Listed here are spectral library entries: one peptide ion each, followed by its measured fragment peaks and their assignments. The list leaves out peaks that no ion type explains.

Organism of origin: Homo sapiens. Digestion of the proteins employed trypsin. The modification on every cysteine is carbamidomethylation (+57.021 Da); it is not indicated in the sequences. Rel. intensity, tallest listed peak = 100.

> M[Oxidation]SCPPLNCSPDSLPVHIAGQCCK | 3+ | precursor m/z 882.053
129.103   4% [y1-H2O]; 133.043   12% [imm C(cam)]; 147.113   3% [y1]; 171.077   5% [b2-CH4SO]; 201.124   1% [internal SL];
207.080   2% [a2]; 235.075   8% [b2]; 331.107   9% [b3-CH4SO]; 377.094   3% [b3-H2O]; 395.105   22% [b3];
422.243   3% [internal PPLN]; 467.174   3% [y3]; 487.220   3% [y8 2+]; 652.254   10% [y5]; 685.341   2% [y12 2+];
723.292   17% [y6]; 836.377   12% [y7]; 973.440   16% [y8]; 1028.473   4% [y18 2+]; 1072.498   2% [y9];
1077.001   9% [y19 2+]; 1169.555   28% [y10]; 1581.752   16% [y14]; 1668.792   3% [y15]; 2232.036   13% [y20-H2O];
2250.046   100% [y20]
Est. probability: 99%

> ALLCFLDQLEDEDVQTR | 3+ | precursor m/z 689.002
120.081   100% [imm F]; 133.043   14% [imm C(cam)]; 157.134   31% [a2]; 175.120   25% [y1]; 185.128   17% [b2];
276.165   16% [y2]; 404.227   13% [y3]; 503.296   26% [y4]; 605.309   17% [b5]; 618.326   23% [y5];
747.363   28% [y6]; 833.420   18% [b7]; 862.391   70% [y7]; 973.430   15% [y8-H2O]; 991.442   53% [y8]
Est. probability: 99%

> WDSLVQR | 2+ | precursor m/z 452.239
158.093   5% [y1-NH3]; 159.092   60% [imm W]; 175.119   37% [y1]; 286.151   8% [y2-NH3]; 303.179   10% [y2];
402.246   21% [y3]; 443.726   9% [precursor-NH3 2+]; 515.330   21% [y4]; 602.362   70% [y5]; 699.381   7% [y6-H2O];
717.389   100% [y6]
Est. probability: 99%